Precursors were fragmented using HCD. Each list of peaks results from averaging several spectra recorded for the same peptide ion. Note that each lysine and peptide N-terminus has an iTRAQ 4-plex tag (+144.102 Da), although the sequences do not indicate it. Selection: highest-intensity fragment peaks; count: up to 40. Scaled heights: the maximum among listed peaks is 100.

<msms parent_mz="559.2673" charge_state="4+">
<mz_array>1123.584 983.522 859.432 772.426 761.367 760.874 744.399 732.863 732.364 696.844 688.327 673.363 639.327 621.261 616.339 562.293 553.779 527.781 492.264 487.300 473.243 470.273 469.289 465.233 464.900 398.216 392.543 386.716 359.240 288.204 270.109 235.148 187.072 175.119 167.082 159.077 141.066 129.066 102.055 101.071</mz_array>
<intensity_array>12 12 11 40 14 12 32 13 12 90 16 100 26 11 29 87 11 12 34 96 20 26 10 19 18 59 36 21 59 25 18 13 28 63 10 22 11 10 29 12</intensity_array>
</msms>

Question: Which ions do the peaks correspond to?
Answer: 101.071 [immonium Q]; 102.055 [immonium E]; 129.066 [AG internal]; 159.077 [DA-CO internal]; 175.119 [y1]; 187.072 [DA internal]; 270.109 [PGD internal]; 288.204 [y2]; 359.240 [y3]; 386.716 [b5²⁺]; 469.289 [y4-H2O]; 470.273 [y4-NH3]; 487.300 [y4]; 492.264 [b7²⁺]; 527.781 [b8²⁺]; 562.293 [b9-H3PO4²⁺]; 616.339 [y5]; 639.327 [b11-H3PO4²⁺]; 673.363 [y6]; 688.327 [b11²⁺]; 696.844 [b12-H3PO4²⁺]; 732.364 [b13-H3PO4²⁺]; 732.863 [b13-H3PO4²⁺ 13C]; 744.399 [y7]; 760.874 [b14-H3PO4²⁺]; 761.367 [b14-H3PO4²⁺ 13C]; 772.426 [b5]; 859.432 [y8]; 983.522 [b7]; 1123.584 [b9-H3PO4]

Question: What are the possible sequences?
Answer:
  GWLRDPNAS(ph)PGDAGEQAIR [confident]

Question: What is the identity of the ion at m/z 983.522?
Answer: The peak at m/z 983.522 is the ion b7, which here means the first 7 residues (GWLRDPN), charge 1+.